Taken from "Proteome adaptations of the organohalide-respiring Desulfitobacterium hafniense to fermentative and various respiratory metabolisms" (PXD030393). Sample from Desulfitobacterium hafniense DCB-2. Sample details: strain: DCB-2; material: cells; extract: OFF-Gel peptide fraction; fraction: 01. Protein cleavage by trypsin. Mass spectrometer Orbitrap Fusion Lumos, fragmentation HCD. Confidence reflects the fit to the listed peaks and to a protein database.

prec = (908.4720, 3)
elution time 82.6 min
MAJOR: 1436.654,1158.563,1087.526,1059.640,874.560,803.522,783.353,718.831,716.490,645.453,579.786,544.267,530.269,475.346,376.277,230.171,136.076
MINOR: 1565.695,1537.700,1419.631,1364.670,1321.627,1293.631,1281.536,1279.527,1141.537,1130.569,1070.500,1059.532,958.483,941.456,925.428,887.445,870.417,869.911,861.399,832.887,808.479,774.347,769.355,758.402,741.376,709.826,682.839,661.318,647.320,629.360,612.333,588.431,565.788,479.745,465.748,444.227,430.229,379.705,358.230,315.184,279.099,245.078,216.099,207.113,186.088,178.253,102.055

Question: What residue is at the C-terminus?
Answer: The residue is lysine (K).

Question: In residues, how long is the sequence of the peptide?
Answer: The peptide has 21 residues.

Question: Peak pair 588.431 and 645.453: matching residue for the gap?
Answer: Subtraction gives 57.022, which matches the residue mass of glycine (G) (57.021).

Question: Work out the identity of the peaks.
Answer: 718.831 b10(2+) | 376.277 y1 | 783.353 b11(2+) | 475.346 y2 | 645.453 y4 | 544.267 b7(2+) | 803.522 y6 | 1436.654 b10 | 230.171 whole tag | 1087.526 b7 | 716.490 y5 | 579.786 b8(2+) | 874.560 y7 | 1059.640 y9 | 136.076 imm. Y | 1158.563 b8 | 870.417 b5-NH3 | 1565.695 b11 | 661.318 b9(2+) | 588.431 y3 | 444.227 b5(2+) | 887.445 b5 | 1059.532 a7 | 629.360 b3 | 1070.500 b7-NH3 | 186.088 int(GQ) | 1293.631 a9 | 1130.569 a8 | 315.184 b3(2+) | 941.456 b6-NH3 | 479.745 b6(2+) | 245.078 int(DE) | 1141.537 b8-NH3 | 832.887 b12(2+) | 861.399 b13(2+) | 279.099 int(YD) | 612.333 b3-NH3 | 709.826 b10-H2O(2+) | 958.483 b6 | 1419.631 b10-NH3 | 925.428 b14(2+) | 741.376 b4-NH3 | 758.402 b4 | 216.099 int(SAG) | 1321.627 b9 | 1537.700 a11 | 102.055 imm. E | 379.705 b4(2+) | 358.230 b1 | 774.347 b11-H2O(2+)

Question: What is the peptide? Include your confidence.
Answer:
* [TMT6plex]-QRDEEAEAYDEVGQASAGLVK[TMT6plex] - 0.99

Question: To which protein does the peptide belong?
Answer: Methyl-accepting chemotaxis sensory transducer (Dhaf_3136, B8G098), residues 343 to 363.

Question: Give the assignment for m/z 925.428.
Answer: The signal at m/z 925.428 corresponds to b14(2+), namely the first 14 residues (QRDEEAEAYDEVGQ), charge 2+.

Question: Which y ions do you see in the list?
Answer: y1, y2, y3, y4, y5, y6, y7 and y9.

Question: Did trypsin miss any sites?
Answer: Missed sites: 1, after R2.